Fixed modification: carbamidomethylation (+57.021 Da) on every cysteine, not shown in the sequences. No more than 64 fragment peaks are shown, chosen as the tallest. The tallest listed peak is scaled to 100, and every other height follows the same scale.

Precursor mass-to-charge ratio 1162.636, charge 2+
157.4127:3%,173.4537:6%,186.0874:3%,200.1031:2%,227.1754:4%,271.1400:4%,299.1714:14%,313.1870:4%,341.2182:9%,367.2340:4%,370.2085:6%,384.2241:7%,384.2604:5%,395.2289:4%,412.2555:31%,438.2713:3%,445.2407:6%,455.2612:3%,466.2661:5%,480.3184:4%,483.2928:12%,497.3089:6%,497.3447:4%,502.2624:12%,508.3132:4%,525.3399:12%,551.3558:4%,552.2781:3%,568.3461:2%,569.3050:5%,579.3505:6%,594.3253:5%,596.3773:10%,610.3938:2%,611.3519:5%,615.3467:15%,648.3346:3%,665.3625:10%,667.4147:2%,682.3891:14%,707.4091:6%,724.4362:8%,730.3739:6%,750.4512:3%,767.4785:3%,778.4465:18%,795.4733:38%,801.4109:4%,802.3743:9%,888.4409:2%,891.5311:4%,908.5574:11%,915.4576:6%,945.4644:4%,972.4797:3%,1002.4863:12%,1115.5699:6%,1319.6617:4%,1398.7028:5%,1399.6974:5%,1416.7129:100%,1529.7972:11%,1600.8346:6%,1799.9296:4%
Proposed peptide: ILNAIAQAIPGFLGGSADLGPSNK (99%)
Molecular formula: C104H170N28O32; Monoisotopic mass: 2323.2536 Da; Cleavages seen: 18 of 23; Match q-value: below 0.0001; Measured neutral mass: 2323.257 Da
Peak assignments: 445.24 [y4], 502.26 [y5], 615.35 [y6], 730.37 [y7], 801.41 [y8], 888.44 [y9], 945.46 [y10], 1002.49 [y11], 1115.57 [y12], 1319.66 [y14], 1416.71 [y15], 1529.80 [y16], 1600.83 [y17], 1799.93 [y19], 227.18 [b2], 341.22 [b3], 412.26 [b4], 525.34 [b5], 596.38 [b6], 724.44 [b7], 795.47 [b8], 908.56 [b9], 1398.70 [y15-H2O], 1399.70 [y15-NH3], 395.23 [b4-NH3], 508.31 [b5-NH3], 579.35 [b6-NH3], 707.41 [b7-NH3], 778.45 [b8-NH3], 891.53 [b9-NH3], 384.26 [a4], 497.34 [a5], 767.48 [a8], 186.09 [internal NA], 200.10 [internal AQ], 271.14 [internal AQA], 299.17 [internal LNA], 313.19 [internal IAQ], 370.21 [internal NAIA], 384.22 [internal AIAQ]

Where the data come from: The study covers Sulfurospirillum multivorans and Sulfurospirillum cavolei NBRC 109482. Proteomics of Sulfurospirillum multivorans and Sulfurospirillum cavolei to study fermentative hydrogen production. Cells were grown on pyruvate alone (fermentation) or pyruvate with fumarate as electron acceptor (respiration), and their proteomes were compared to identify the hydrogenase and enzymes involved in fermentation. Recorded for this sample: material: cells; extract: crude extract, short SDS gel cleanup. Proteins were subjected to digestion with trypsin. Spectra were recorded on Orbitrap Fusion using HCD fragmentation.